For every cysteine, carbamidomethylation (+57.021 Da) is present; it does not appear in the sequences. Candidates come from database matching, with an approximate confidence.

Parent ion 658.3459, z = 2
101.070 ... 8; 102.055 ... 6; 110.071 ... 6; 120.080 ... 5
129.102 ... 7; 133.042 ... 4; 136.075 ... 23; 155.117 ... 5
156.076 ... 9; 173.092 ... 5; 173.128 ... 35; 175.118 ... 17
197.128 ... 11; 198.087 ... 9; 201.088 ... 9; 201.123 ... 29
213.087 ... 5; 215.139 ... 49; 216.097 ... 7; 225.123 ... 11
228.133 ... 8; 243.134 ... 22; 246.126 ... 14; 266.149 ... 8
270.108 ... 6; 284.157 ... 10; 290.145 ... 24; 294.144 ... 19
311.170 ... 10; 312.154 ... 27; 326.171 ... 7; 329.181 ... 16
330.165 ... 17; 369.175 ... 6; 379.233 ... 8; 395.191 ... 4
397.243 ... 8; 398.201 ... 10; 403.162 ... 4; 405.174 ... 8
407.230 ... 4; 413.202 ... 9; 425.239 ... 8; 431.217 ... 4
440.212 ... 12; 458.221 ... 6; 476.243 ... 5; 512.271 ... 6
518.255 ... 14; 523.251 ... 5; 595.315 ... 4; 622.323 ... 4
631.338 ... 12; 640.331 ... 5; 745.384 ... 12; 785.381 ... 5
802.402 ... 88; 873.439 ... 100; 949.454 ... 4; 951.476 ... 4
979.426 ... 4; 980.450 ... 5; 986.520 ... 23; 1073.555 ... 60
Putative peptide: ELSLAGNLLDDR
Match confidence: 0.99
PTMs: none
Elemental formula: C55H94N16O21
Theoretical neutral mass: 1314.6779 Da
Precursor error: -0.5 ppm
Matched intensity: 66%
Cleavages seen: 10 of 11
Order taken from the database: E1-L2
Peak identities:
ion	m/z
a1	102.06
int LS-CO	173.13
y1	175.12
int LS	201.12
a2	215.14
b2-H2O	225.12
int NL	228.13
b2	243.13
y2	290.15
b3-H2O	312.15
int SLAG	329.18
b3	330.17
y3	405.17
b4-H2O	425.24
y4	518.26
y5	631.34
y6	745.38
y7-NH3	785.38
y7	802.40
y8	873.44
y9	986.52
y10	1073.56

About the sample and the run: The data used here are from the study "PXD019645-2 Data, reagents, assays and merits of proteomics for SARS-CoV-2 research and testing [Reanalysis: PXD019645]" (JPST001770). For digestion, trypsin was used. Source instrument: Orbitrap Fusion Lumos.